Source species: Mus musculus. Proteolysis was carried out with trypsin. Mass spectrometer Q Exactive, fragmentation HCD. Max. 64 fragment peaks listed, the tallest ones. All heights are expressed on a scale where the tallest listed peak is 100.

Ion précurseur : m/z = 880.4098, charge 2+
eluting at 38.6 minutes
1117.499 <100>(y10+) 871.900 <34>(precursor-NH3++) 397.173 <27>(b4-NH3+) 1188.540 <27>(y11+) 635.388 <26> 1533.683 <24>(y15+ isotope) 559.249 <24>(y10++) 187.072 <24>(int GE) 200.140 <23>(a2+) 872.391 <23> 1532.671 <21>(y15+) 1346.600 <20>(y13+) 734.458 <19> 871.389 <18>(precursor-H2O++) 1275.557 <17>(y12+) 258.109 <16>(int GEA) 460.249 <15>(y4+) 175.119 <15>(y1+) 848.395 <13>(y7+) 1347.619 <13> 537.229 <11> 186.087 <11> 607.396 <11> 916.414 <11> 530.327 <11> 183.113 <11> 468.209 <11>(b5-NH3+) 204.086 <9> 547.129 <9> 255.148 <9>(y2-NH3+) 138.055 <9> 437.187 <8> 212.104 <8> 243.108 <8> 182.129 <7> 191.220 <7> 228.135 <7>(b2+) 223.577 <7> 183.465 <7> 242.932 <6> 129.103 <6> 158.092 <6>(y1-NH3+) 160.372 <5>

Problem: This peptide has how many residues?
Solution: Peptide length = 17 residues.

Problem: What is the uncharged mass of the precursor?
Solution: 1758.805 Da [(m/z − 1.00728) × 2].

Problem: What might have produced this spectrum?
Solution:
1. QVGEASAPGDC(+57.02)LDSTPR | 99%

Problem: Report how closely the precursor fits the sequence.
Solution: We calculate m/z 880.3994, so the error is +11.8 ppm.